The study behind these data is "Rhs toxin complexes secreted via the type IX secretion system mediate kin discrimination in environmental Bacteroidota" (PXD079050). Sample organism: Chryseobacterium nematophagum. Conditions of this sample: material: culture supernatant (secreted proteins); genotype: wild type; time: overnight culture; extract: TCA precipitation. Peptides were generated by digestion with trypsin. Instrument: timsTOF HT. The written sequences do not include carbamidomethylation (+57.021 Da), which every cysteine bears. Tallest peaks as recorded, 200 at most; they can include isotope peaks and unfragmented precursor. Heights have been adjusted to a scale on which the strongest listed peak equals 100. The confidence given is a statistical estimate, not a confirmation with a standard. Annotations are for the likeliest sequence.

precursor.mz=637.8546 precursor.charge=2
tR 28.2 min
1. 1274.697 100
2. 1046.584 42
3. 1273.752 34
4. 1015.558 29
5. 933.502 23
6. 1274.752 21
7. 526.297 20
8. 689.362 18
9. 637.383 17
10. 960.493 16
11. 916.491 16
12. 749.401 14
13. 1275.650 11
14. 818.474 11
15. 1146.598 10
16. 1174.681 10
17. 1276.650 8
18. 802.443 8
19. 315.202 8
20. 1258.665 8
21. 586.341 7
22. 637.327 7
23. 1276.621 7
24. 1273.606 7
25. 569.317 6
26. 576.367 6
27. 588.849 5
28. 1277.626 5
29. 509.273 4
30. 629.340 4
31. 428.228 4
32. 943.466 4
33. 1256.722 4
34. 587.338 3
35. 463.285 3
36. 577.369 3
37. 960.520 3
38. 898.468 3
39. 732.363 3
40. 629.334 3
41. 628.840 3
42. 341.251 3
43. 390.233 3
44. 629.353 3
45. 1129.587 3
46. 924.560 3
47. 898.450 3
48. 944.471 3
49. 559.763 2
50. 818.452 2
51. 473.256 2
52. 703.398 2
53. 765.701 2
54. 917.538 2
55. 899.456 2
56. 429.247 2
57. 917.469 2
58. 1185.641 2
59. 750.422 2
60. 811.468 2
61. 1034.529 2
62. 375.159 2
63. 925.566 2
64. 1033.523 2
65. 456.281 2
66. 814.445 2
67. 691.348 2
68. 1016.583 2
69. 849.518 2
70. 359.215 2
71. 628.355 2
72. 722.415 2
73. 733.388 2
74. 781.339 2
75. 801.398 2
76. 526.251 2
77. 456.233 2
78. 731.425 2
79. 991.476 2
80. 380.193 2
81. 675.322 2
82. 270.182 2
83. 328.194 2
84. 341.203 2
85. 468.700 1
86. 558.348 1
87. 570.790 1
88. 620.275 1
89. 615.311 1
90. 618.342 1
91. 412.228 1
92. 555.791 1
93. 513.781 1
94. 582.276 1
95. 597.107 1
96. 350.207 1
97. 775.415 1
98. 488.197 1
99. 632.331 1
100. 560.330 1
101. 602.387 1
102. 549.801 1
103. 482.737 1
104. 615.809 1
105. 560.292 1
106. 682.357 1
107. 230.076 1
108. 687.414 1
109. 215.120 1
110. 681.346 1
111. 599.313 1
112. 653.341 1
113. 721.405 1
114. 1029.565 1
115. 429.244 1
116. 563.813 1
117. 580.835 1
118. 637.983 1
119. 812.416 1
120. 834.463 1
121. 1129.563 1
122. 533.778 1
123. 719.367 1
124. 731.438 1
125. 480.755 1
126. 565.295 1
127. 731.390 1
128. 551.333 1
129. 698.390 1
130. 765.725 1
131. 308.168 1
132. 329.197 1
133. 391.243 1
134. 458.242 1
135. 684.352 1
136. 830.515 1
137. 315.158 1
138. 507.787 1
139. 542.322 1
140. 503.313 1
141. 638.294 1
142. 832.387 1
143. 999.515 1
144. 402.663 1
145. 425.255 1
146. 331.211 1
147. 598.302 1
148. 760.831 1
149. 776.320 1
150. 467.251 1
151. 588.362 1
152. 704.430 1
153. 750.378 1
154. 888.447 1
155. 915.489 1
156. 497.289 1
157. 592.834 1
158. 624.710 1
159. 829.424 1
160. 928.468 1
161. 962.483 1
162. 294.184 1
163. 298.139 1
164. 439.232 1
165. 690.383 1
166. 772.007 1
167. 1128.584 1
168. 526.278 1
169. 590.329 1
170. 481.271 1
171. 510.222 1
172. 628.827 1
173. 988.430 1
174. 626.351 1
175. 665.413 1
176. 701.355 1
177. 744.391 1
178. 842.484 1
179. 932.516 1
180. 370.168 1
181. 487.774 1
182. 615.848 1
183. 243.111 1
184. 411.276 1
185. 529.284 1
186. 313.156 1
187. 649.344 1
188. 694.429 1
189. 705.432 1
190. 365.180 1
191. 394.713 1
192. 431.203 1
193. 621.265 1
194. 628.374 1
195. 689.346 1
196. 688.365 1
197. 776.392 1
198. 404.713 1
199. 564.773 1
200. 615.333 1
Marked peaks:
- 315.202: y(3)
- 429.247: y(4)
- 526.297: y(5)
- 689.362: y(6)
- 802.443: y(7)
- 916.491: y(8)
- 1015.558: y(9)
- 1146.598: y(10)
- 359.215: b(3)
- 473.256: b(4)
- 586.341: b(5)
- 749.401: b(6)
- 960.493: b(8)
- 480.755: b(8)^2+
- 529.284: b(9)^2+
- 1128.584: b(10)
- 509.273: y(5)-NH3
- 1129.587: y(10)-NH3
- 565.295: y(10)-NH3^2+
- 341.203: b(3)-H2O
- 456.233: b(4)-NH3
- 569.317: b(5)-NH3
- 731.390: b(6)-H2O
- 732.363: b(6)-NH3
- 829.424: b(7)-NH3
- 943.466: b(8)-NH3
- 555.791: b(10)-H2O^2+
- 331.211: a(3)
- 721.405: a(6)
- 628.840: precursor-H2O^2+
- 629.334: precursor-NH3^2+
- 1274.697: precursor
- 380.193: int. PNPA
- 458.242: int. MVNI
- 629.340: precursor-H2O^2+ isotope
- 944.471: b(8)-NH3 isotope
Interpretation: KMVNIYPNPAK
Reliability: 0.99
Molecular formula: C58H95N15O15S
Monoisotopic mass: 1273.6853 Da
Matched intensity: 41%
Backbone bonds with an ion: 10 of 10
From protein: T9SS C-terminal target domain-containing protein (D1632_11810, A0A3M7L6U2)
Residues: 646-656
Taxon: Chryseobacterium nematophagum
Measured neutral mass: 1273.695 Da
Specificity: one end was not made by the enzyme
Stretches of unproven order: none